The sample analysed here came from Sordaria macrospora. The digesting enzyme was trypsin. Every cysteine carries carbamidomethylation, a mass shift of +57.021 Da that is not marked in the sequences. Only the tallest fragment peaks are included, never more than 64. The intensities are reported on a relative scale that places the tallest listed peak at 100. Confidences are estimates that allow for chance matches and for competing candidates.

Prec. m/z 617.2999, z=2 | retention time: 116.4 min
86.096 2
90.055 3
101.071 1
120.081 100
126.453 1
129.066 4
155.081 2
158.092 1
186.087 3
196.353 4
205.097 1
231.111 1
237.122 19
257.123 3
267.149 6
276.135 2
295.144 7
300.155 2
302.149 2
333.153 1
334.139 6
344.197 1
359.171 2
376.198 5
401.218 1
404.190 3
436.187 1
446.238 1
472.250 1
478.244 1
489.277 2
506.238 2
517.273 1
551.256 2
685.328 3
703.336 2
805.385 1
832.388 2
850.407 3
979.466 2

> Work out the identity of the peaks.
- imm. F, 120.081
- y2, 237.122
- int(FF), 295.144
- int(GEF), 334.139
- int(FF-CO), 267.149
- a5, 376.198
- b2, 129.066
- y1, 90.055
- b5, 404.190
- b8-H2O, 685.328
- b4, 257.123
- b9, 850.407
- b8, 703.336
- b9-H2O, 832.388
- b10-H2O, 979.466
- int(LGE), 300.155
- imm. L/I, 86.096
- int(AGF), 276.135
- a6, 489.277
- a2, 101.071
- b6, 517.273
- int(GF), 205.097

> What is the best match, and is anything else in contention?
GAAGFLGEFFFA (0.99)

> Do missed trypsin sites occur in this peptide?
None present.

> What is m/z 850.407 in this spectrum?
m/z 850.407, ion b9, the first 9 residues (GAAGFLGEF), charge 1+.

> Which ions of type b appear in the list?
b2, b4, b5, b6, b8 and b9.

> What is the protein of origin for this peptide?
Catalase (SMACR_04557, A0A8S8ZIV8), residues 734 to 745.